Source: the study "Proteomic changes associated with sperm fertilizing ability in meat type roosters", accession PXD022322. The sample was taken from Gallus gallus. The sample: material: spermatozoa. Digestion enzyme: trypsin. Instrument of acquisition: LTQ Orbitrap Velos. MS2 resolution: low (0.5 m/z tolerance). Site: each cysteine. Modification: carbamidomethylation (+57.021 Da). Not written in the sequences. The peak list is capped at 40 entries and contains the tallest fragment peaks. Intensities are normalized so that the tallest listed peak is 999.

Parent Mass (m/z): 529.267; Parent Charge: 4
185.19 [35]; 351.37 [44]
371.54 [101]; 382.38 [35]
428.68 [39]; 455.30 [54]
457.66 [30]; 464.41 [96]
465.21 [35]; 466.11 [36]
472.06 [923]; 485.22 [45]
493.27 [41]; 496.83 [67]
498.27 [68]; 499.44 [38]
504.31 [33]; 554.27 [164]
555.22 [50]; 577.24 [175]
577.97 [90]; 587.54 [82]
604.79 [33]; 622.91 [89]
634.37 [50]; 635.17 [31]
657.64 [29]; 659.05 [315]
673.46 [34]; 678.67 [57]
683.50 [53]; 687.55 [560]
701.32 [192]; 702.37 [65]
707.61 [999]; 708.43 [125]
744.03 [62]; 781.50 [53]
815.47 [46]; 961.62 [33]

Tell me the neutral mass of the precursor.
The value is 2113.039 Da, the product of (m/z − 1.00728) and 4.

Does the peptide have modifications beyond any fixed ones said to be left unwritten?
No modifications to list.

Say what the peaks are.
498.27 is y3 +WHR; 371.54 is y5 2+ +DK; 428.68 is y6 2+ +D; 464.41 is y7 2+ +A; 577.24 is y9 2+ +IL; 659.05 is y10 2+ +Y; 707.61 is y11 2+ +P; 472.06 is y11 3+; 455.30 is b4; 554.27 is b5 +V; 701.32 is b6 +F; 351.37 is b6 2+; 687.55 is b12 2+; 555.22 is b5 isotope; 702.37 is b6 isotope

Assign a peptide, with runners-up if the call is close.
{"SHTEVFPYILADDKWHR": "99%"}

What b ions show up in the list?
b4, b5, b6 and b12.

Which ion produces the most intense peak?
Peak m/z 707.61 -> y11 2+: the last 11 residues (PYILADDKWHR), charge 2+.